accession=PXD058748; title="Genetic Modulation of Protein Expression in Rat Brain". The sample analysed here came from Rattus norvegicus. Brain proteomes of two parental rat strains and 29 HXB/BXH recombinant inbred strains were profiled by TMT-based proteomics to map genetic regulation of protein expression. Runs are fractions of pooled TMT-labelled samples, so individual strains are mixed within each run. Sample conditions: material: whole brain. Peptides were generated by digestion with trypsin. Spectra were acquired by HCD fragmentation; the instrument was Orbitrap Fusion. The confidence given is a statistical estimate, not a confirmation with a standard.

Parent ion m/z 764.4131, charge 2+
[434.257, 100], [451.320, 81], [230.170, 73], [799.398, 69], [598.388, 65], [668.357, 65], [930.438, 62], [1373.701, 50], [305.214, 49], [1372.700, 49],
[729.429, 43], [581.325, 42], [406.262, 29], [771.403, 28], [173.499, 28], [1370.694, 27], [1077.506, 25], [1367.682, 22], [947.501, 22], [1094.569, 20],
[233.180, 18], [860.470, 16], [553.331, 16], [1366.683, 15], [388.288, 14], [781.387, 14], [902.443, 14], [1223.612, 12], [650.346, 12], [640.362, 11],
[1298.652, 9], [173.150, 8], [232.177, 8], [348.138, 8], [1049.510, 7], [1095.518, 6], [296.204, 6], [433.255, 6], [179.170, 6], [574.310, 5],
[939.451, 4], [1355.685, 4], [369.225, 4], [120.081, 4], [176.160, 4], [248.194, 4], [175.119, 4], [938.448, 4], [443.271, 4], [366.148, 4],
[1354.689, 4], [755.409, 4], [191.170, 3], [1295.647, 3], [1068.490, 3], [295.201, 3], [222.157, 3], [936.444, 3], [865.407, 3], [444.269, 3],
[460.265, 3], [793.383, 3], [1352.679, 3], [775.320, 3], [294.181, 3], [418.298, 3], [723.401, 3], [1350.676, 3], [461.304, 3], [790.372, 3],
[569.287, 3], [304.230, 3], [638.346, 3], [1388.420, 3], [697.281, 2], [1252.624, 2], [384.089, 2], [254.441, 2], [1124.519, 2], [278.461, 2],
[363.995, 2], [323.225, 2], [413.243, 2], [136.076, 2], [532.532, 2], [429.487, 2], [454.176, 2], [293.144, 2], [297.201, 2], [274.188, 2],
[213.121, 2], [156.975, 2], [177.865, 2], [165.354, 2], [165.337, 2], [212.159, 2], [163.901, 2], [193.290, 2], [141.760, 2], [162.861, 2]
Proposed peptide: [+304.2071]-EFSMMFK[+304.2071] [high]
Formula: C58[13C]14H112N10[15N]4O17S2; Monoisotopic mass: 1526.8122 Da; Cleavages seen: 6 of 6; Residues the ladder does not order: none
What each peak is: [(434.257, "b(1)"), (451.320, "y(1)"), (799.398, "b(4)"), (598.388, "y(2)"), (668.357, "b(3)"), (930.438, "b(5)"), (305.214, "intact tag"), (729.429, "y(3)"), (581.325, "b(2)"), (406.262, "a(1)"), (771.403, "a(4)"), (1077.506, "b(6)"), (947.501, "y(5)"), (1094.569, "y(6)"), (860.470, "y(4)"), (553.331, "a(2)"), (781.387, "b(4)-H2O"), (902.443, "a(5)"), (650.346, "b(3)-H2O"), (640.362, "a(3)"), (348.138, "internal FSM-H2O"), (1049.510, "a(6)"), (120.081, "immonium F"), (366.148, "internal FSM"), (755.409, "precursor-H2O++")]